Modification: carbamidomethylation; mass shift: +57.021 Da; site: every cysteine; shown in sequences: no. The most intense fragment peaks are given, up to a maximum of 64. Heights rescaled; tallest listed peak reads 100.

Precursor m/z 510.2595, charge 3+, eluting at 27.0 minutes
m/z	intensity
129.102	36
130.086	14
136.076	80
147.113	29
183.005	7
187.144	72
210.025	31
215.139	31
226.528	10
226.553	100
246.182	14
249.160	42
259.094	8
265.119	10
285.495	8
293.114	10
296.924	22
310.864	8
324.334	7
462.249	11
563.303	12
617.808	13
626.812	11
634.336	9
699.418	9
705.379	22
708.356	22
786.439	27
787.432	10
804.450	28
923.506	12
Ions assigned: 147.113 (y1 +K), 246.182 (y2 +V), 786.439 (y7), 923.506 (y8 +H), 462.249 (y8++), 626.812 (y11++ +EEA), 708.356 (y12++ +Y), 129.102 (y1-H2O), 130.086 (y1-NH3), 617.808 (y11-H2O++), 249.160 (a2), 136.076 (imm Y)
Possible identities:
- IYEEAHSNPELVK (prob. 0.99)
Molecular formula: C68H105N17O23
Error: -0.2 ppm
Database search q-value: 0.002
Order taken from the database: E3-A5, S7-L11

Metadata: Recorded for this sample: organism: Fervidobacterium sp; strain: DSM 21710; genome: CP126500. Cleavage enzyme: trypsin. Instrument used: Orbitrap Exploris 480.